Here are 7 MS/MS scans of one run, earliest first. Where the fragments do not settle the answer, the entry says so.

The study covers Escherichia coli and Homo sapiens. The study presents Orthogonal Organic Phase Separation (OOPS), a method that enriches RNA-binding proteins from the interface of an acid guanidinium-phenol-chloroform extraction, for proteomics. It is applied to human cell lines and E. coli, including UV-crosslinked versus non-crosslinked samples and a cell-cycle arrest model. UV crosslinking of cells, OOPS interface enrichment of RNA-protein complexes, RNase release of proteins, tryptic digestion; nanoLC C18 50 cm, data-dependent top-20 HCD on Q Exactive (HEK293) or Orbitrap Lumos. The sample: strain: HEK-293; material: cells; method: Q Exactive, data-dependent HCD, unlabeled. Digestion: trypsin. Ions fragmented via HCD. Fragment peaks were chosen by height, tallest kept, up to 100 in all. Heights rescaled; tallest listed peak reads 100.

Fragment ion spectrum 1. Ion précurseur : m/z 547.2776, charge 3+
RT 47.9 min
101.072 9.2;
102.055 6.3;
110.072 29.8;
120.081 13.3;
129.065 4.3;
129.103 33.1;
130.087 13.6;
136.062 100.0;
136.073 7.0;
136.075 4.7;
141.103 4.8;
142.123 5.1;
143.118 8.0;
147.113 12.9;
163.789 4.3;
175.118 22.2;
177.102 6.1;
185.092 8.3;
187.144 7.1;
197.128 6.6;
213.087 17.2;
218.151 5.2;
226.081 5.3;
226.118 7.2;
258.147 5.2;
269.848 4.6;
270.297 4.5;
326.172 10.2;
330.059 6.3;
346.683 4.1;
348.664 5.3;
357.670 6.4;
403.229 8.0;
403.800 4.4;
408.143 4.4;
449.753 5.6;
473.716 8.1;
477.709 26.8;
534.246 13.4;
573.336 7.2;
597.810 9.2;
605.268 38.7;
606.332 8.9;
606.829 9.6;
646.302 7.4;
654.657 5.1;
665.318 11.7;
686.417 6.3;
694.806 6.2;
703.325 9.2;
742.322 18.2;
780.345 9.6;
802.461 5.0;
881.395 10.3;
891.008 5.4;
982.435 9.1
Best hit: [Carbamidomethyl]-FREDHPDLIQNAK
Confidence in the match: possible, 60%
Runners-up: FRE[Carbamidomethyl]DHPDLIQNAK [unlikely, 5%]
The fragments leave the site open.
Peaks accounted for for the leading candidate: 605.268 [b4] | 129.103 [y1-18] | 110.072 [Imm-H] | 477.709 [b7^2] | 742.322 [b5] | 130.087 [y1-17] | 534.246 [b8^2] | 120.081 [Imm-F] | 147.113 [y1] | 326.172 [int. PDL] | 101.072 [Imm-Q] | 703.325 [b11-17^2] | 646.302 [b10-17^2] | 573.336 [y5] | 686.417 [y6] | 102.055 [Imm-E] | 177.102 [a1] | 449.753 [y8^2] | 218.151 [y2]

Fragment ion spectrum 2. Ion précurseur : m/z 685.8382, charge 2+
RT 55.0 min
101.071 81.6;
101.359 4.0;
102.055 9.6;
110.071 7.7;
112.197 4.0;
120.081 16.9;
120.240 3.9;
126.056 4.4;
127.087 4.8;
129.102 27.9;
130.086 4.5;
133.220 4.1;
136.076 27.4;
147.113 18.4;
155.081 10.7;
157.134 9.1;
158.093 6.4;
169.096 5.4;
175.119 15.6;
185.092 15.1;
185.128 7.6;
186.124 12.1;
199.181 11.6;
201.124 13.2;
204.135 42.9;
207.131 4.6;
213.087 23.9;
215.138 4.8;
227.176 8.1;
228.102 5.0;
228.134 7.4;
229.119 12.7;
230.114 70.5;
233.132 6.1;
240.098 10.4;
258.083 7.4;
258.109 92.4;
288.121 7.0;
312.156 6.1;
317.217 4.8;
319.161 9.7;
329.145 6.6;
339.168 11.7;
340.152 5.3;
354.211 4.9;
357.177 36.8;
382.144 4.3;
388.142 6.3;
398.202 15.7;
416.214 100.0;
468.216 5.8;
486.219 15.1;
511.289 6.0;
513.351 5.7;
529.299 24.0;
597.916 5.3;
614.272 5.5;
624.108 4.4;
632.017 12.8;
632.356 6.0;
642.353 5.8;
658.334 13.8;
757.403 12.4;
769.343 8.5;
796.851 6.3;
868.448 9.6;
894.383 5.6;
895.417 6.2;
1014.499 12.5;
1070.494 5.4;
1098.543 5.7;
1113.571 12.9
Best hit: [Carbamidomethyl]-AEVEQVELPDGK
Confidence in the match: likely, 70%
Runners-up: AE[Carbamidomethyl]VEQVELPDGK [unlikely, 5%]
The fragments leave the site open.
Peaks accounted for for the leading candidate: 416.214 [y4] | 258.109 [b2] | 101.071 [a1] | 230.114 [a2] | 204.135 [y2] | 357.177 [b3] | 129.102 [y1-18] | 529.299 [y5] | 213.087 [int. PD] | 147.113 [y1] | 398.202 [y4-18] | 185.092 [int. PD-28] | 486.219 [b4] | 658.334 [y6] | 201.124 [int. EV-28] | 1113.571 [y10] | 229.119 [int. EV] | 757.403 [y7] | 186.124 [y2-18] | 339.168 [b3-18] | 240.098 [b2-18] | 319.161 [y3] | 868.448 [y8-17] | 102.055 [Imm-E] | 228.134 [int. QV] | 511.289 [y5-18] | 614.272 [b5] | 130.086 [y1-17]

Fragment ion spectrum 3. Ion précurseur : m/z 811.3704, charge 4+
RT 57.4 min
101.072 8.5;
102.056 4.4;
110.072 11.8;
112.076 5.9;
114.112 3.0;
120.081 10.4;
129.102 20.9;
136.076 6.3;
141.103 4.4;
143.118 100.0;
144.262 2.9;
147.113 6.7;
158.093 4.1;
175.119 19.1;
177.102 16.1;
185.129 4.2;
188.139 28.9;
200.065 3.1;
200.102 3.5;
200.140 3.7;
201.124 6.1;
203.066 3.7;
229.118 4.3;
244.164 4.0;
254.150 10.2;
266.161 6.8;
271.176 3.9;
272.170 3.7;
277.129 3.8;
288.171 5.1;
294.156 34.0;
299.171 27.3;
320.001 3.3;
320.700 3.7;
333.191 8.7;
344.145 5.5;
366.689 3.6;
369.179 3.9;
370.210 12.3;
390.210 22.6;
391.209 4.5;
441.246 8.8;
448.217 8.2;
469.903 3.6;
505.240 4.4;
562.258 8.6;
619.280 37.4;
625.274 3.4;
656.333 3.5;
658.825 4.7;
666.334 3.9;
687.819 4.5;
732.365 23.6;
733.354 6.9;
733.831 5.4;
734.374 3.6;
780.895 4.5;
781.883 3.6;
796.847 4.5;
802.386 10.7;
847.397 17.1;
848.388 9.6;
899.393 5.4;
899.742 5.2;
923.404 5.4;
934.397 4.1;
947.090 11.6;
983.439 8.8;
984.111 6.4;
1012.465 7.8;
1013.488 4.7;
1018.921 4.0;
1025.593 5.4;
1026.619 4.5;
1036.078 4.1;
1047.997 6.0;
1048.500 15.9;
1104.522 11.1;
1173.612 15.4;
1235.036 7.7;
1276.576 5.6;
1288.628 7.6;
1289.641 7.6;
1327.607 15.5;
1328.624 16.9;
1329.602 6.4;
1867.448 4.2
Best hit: [Delta:H(2)C(2)]-MVQDGDFVRYHYNGTLLDGTSFDTSYSK
Confidence in the match: unlikely, 30%
Peaks accounted for: 619.280 [b10^2] | 129.102 [y1-18] | 847.397 [y7] | 110.072 [Imm-H] | 1104.522 [b19^2] | 120.081 [Imm-F] | 848.388 [b22^3] | 101.072 [Imm-Q] | 147.113 [y1] | 1329.602 [b23^2] | 136.076 [Imm-Y] | 687.819 [b11^2] | 934.397 [y8]

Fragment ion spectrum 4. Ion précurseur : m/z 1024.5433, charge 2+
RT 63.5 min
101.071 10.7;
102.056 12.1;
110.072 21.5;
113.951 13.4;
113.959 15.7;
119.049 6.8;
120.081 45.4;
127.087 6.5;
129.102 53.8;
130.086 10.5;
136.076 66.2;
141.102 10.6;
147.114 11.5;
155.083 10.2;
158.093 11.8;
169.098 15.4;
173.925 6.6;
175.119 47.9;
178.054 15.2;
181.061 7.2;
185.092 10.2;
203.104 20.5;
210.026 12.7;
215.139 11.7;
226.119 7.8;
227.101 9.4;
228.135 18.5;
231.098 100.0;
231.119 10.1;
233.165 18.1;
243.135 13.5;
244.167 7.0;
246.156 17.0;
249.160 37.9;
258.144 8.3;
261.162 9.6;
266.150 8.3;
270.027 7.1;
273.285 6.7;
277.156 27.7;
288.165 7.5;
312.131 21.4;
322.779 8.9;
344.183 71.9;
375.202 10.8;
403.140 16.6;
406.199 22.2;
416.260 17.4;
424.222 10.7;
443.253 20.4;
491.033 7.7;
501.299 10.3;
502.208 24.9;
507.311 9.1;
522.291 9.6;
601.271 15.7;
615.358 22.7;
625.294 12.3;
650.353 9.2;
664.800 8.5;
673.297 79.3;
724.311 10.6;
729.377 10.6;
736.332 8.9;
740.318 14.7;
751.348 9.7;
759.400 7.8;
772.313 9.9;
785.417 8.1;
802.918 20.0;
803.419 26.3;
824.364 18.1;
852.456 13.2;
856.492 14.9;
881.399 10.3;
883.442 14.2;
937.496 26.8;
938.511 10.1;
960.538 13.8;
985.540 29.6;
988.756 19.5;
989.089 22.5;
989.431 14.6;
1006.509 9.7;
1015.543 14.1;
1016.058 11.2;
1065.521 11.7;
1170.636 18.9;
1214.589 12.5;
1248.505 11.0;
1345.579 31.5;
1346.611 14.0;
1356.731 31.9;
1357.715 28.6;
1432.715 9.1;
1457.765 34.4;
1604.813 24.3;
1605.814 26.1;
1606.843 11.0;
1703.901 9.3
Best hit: TEIVFTGEK[Carboxymethyl]EQLAQAVAR
Confidence in the match: likely, 70%
Peaks accounted for: 231.098 [b2] | 344.183 [b3] | 175.119 [y1] | 120.081 [Imm-F] | 985.540 [y9] | 1357.715 [y12] | 937.496 [b17^2] | 803.419 [y14^2] | 1605.814 [y14] | 615.358 [y6] | 203.104 [a2] | 443.253 [b4] | 416.260 [y4] | 246.156 [y2] | 856.492 [y8] | 1015.543 [precursor-18^2] | 102.056 [Imm-E] | 158.093 [y1-17] | 101.071 [Imm-Q]

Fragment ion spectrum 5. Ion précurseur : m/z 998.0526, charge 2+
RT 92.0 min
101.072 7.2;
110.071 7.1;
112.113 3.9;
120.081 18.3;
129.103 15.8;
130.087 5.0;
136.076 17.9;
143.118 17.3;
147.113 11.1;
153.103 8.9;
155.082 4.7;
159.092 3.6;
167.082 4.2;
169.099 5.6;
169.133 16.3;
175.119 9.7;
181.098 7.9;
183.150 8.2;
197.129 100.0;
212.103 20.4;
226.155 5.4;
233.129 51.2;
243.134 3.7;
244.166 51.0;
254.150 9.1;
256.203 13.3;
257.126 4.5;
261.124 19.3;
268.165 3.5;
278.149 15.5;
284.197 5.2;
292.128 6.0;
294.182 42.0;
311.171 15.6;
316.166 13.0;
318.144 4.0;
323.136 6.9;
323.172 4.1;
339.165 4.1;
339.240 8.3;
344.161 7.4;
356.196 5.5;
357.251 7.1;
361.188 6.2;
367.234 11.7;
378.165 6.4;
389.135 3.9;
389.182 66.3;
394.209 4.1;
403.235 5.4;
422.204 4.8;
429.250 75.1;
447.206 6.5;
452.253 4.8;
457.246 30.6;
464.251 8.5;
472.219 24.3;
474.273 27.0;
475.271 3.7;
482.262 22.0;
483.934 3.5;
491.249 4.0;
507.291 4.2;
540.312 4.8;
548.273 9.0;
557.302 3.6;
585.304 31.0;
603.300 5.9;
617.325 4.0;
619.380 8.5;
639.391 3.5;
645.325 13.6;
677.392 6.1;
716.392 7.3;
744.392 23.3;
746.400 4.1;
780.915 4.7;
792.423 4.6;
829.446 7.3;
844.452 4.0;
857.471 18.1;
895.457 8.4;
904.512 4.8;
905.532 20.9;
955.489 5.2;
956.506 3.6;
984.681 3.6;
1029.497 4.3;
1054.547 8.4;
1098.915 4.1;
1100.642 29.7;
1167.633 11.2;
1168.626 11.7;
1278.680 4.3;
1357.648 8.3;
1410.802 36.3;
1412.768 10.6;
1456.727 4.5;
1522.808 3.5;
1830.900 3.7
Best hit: [Delta:H(2)C(2)]-IGPYQPNVPVGIDYVIPK
Confidence in the match: probable, 90%
Peaks accounted for: 197.129 [b2] | 429.250 [a4] | 389.182 [int. PYQ] | 244.166 [y2] | 294.182 [b3] | 1410.802 [y13] | 585.304 [b5] | 457.246 [b4] | 1100.642 [y10] | 482.262 [int. PVGID] | 136.076 [Imm-Y] | 169.133 [a2] | 129.103 [y1-18] | 311.171 [int. PNV] | 645.325 [int. PVGIDY] | 367.234 [int. PVGI] | 147.113 [y1] | 254.150 [int. PVG] | 619.380 [y5] | 339.240 [y3-18] | 716.392 [y6-18] | 101.072 [Imm-Q] | 357.251 [y3] | 378.165 [int. DYV] | 226.155 [y2-18] | 130.087 [y1-17] | 904.512 [y8] | 507.291 [int. PNVPV] | 318.144 [int. GPY] | 491.249 [int. IDYV] | 112.113 [a1]

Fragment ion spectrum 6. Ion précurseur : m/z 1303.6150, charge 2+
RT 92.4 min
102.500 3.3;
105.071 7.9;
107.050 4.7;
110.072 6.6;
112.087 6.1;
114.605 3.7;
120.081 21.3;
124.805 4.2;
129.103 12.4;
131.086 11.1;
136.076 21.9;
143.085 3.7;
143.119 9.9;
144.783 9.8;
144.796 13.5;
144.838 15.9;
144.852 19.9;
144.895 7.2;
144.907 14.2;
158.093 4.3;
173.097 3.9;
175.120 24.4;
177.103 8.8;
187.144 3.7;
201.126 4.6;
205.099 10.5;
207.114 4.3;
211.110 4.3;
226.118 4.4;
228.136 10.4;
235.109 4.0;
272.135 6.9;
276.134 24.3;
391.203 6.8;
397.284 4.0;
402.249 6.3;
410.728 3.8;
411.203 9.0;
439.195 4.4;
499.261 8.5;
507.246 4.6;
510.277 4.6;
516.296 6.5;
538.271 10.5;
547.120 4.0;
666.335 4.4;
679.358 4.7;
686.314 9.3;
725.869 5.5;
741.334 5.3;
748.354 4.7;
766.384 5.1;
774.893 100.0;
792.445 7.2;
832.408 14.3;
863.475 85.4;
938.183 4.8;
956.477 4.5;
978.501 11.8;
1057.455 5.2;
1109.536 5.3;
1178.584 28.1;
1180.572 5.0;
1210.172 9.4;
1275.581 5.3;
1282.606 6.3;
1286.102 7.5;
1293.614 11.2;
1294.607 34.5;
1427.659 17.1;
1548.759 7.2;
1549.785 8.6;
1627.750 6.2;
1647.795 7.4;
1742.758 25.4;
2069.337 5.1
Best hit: GFAYVQFEDVRDAEDALYNLNR with an M+1 precursor
Confidence in the match: confident, 99%
Peaks accounted for: 774.893 [y13^2] | 863.475 [y7] | 1294.607 [precursor-17^2] | 1178.584 [y10] | 1742.758 [b15] | 175.120 [y1] | 276.134 [b3] | 136.076 [Imm-Y] | 120.081 [Imm-F] | 1427.659 [b12] | 832.408 [y14^2] | 978.501 [y8] | 1293.614 [y11] | 538.271 [b5] | 205.099 [b2] | 228.136 [int. VQ] | 411.203 [a4] | 177.103 [a2] | 499.261 [y4-17] | 1548.759 [y13] | 792.445 [y6] | 272.135 [y2-17] | 516.296 [y4] | 402.249 [y3] | 1627.750 [b14] | 112.087 [Imm-R-17] | 1275.581 [y11-18] | 741.334 [b13-17^2] | 1057.455 [b9] | 766.384 [y13-17^2] | 679.358 [y5] | 666.335 [b6] | 439.195 [b4] | 207.114 [int. AY-28] | 158.093 [y1-17] | 235.109 [int. AY]

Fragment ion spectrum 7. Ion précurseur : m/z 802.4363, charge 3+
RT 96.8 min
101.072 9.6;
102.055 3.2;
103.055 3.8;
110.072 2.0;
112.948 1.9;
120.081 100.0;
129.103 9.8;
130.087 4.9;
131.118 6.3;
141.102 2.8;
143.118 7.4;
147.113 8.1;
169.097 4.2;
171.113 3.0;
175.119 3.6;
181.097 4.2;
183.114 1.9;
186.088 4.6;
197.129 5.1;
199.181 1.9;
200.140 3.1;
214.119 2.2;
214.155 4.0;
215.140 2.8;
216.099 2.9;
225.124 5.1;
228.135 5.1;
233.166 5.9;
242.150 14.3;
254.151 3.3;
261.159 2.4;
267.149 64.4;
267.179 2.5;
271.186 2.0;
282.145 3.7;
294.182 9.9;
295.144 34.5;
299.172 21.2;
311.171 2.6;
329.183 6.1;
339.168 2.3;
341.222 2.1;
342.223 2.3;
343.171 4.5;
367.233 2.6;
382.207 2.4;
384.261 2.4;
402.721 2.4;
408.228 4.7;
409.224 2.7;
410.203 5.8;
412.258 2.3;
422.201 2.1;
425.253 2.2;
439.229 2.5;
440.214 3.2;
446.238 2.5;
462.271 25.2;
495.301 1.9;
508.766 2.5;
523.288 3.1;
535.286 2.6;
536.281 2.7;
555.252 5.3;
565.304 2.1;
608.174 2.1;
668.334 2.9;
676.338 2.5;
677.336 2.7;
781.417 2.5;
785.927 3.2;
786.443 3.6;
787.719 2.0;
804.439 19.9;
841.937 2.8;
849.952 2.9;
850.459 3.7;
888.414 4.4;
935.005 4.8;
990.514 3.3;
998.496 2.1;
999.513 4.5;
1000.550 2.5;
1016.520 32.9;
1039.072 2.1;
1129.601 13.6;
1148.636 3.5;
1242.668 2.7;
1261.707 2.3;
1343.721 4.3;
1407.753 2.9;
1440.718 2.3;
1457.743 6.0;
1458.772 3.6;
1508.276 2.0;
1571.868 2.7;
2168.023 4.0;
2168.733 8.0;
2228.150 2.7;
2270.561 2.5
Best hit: FFLQGIQLN[Deamidated]TILPDARDPAFK
Confidence in the match: possible, 50%
Runners-up: FFLQGIQLNTILPDARDPAFK with an M+1 precursor [possible, 40%]; FFLQGIQ[Deamidated]LNTILPDARDPAFK [unlikely, 5%]
Peaks accounted for for the leading candidate: 120.081 [Imm-F] | 267.149 [a2] | 295.144 [b2] | 1016.520 [y9] | 462.271 [y4] | 299.172 [int. LQG] | 804.439 [y7] | 242.150 [int. LQ] | 1129.601 [y10] | 294.182 [y2] | 129.103 [y1-18] | 101.072 [Imm-Q] | 147.113 [y1] | 143.118 [int. GI-28] | 233.166 [int. FL-28] | 555.252 [int. PDARD] | 197.129 [int. TI-18] | 130.087 [y1-17] | 408.228 [b3] | 186.088 [int. QG] | 343.171 [int. DAR] | 1343.721 [y12] | 169.097 [int. PA] | 214.155 [int. LQ-28] | 850.459 [y15^2] | 1458.772 [y13] | 171.113 [int. GI] | 141.102 [int. PA-28] | 841.937 [y15-17^2] | 215.140 [int. TI] | 536.281 [b4] | 1242.668 [y11] | 1571.868 [y14] | 508.766 [y9^2] | 446.238 [int. FLQG] | 402.721 [y7^2] | 261.159 [int. FL] | 412.258 [int. LQGI] | 565.304 [y10^2] | 998.496 [y9-18] | 183.114 [y3^2]